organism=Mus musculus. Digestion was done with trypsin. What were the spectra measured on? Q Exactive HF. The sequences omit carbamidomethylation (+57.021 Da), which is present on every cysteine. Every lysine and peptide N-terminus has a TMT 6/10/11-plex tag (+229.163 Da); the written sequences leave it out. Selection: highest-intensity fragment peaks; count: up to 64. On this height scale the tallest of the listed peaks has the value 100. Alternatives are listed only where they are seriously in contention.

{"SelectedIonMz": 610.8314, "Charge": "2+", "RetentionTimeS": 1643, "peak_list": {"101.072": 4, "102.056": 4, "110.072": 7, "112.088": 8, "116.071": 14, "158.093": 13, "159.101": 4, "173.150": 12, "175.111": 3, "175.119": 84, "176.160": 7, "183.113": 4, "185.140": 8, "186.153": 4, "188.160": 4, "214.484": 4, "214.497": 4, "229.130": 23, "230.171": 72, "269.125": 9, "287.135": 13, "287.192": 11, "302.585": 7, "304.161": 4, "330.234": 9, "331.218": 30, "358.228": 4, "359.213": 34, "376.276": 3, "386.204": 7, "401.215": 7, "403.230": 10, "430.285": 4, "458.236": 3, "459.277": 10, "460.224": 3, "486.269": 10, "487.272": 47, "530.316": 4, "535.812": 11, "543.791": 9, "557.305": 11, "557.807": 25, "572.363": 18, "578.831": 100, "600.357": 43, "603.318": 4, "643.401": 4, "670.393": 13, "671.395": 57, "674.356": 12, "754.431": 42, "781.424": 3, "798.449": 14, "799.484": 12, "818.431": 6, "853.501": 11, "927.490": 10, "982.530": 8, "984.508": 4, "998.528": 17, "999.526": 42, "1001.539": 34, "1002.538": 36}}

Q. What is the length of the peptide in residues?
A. A total of 8 residues.

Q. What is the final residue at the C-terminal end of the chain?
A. The residue is arginine (R).

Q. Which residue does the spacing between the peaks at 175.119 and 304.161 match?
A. They sit 129.042 apart, and that matches glutamate (E) (residue mass 129.043).

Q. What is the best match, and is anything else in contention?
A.
1. EQLAM(+15.99)VER (0.99)

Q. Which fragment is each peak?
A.
ion	m/z
y1	175.119
y2	304.161
y3	403.230
b1	359.213
b2	487.272
b3	600.357
b4	671.395
b5	818.431
y1-NH3	158.093
y2-NH3	287.135
y3-NH3	386.204
y4-CH4SO	486.269
y5-CH4SO	557.305
y6-CH4SO	670.393
y7-CH4SO	798.449
b5-CH4SO	754.431
b6-CH4SO	853.501
a1	331.218
a2	459.277
a3	572.363
a4	643.401
precursor-CH4SO 2+	578.831
internal QLAM(+15.99)	460.224
immonium Q	101.072
immonium E	102.056
immonium R-NH3	112.088
intact tag	230.171